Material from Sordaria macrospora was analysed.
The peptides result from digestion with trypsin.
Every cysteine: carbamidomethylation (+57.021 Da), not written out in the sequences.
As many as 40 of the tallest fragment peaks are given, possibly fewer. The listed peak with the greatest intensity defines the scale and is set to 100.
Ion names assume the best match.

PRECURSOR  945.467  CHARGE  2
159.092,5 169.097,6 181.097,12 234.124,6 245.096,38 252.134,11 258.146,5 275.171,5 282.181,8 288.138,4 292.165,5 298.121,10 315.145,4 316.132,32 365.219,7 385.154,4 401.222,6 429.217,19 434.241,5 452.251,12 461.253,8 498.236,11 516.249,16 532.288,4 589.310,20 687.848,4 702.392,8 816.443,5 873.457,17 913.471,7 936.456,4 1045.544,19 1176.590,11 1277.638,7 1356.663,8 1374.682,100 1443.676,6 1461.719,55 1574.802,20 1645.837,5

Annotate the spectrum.
275.171 = y2 +QK; 461.253 = y3 +W; 532.288 = y4 +A; 589.310 = y5 +G; 702.392 = y6 +I; 816.443 = y7 +N; 873.457 = y8 +G; 1045.544 = y10 +TA; 1176.590 = y11 +M; 1277.638 = y12 +T; 1374.682 = y13 +P; 687.848 = y13^2+; 1461.719 = y14 +S; 1574.802 = y15 +L; 1645.837 = y16 +A; 245.096 = b2 +M(+15.99)P; 316.132 = b3 +A; 429.217 = b4 +L; 516.249 = b5 +S; 258.146 = y2-17; 1356.663 = y13-18; 181.097 = b2-64; 252.134 = b3-64; 298.121 = b3-18; 365.219 = b4-64; 452.251 = b5-64; 498.236 = b5-18; 288.138 = a3; 401.222 = a4; 913.471 = precursor-64^2+; 936.456 = precursor-18^2+; 169.097 = PA internal; 282.181 = PAL internal; 315.145 = WQ internal; 159.092 = immonium W

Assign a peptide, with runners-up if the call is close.
M(+15.99)PALSPTMTAGNIGAWQK (99%)

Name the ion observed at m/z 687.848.
What appears at m/z 687.848 is y13^2+, namely the last 13 residues (PTMTAGNIGAWQK), charge 2+.